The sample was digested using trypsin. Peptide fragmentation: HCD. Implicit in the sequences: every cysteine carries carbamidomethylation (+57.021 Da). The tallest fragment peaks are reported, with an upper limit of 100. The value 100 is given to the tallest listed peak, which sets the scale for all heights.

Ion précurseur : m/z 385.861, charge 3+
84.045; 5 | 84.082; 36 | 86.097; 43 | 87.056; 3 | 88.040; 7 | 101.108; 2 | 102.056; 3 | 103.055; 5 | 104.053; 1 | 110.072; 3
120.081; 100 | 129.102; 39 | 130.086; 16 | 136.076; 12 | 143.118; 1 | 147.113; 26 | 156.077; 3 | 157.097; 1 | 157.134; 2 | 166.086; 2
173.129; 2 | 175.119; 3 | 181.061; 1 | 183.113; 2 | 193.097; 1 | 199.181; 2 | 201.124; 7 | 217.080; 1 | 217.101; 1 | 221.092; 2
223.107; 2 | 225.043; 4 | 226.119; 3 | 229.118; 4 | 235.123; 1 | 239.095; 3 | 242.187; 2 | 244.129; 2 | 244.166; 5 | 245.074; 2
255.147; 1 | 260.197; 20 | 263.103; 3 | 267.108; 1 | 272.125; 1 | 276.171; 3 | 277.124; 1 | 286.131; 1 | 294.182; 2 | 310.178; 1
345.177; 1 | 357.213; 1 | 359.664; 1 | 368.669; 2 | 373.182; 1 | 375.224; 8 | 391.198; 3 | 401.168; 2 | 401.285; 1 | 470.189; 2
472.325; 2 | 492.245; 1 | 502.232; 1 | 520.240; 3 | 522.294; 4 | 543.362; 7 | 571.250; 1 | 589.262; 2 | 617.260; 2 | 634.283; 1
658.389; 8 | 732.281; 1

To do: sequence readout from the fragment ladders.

Given a precursor m/z of 385.861 and a charge of 3+, the neutral mass equals 1154.561 Da.

y ladder as read from the C-terminus, with water plus a proton (19.018) as the base:
y1 147.113: +128.095 = K
y2 260.197: +113.084 = L/I
y3 375.224: +115.027 = D
y4 522.294: +147.070 = F
Gap from the last y ion to MH+: 633.27 = an unassigned stretch

b ions, from the N-terminus, starting at a proton (1.007):
b2 276.171: +275.164 = a mass that would fit F + K
b3 391.198: +115.027 = D
b4 520.240: +129.042 = E
b5 634.283: +114.043 = N

What the steps support is <gap 275.164>DENFDLK; they leave the rest open. L stands for leucine or isoleucine, which have the same mass.

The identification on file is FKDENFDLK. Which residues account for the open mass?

FK accounts for the 275.164 gap (calc. 275.163).
Total: 1154.561 Da calculated, 1154.561 Da from the precursor.

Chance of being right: 99%
Fragment assignments:
y1	147.113
y2	260.197
y3	375.224
y4	522.294
b2	276.171
b3	391.198
b4	520.240
b5	634.283
y1-H2O	129.102
y1-NH3	130.086
y2-H2O	242.187
y3-H2O	357.213
b4-H2O	502.232
b5-NH3	617.260
a4	492.245
internal DL-CO	201.124
internal DL	229.118
internal KD	244.129
internal FD	263.103
imm(E-H2O)	84.045
imm(K-NH3)	84.082
imm(L/I)	86.097
imm(N)	87.056
imm(D)	88.040
imm(K)	101.108
imm(E)	102.056
imm(F)	120.081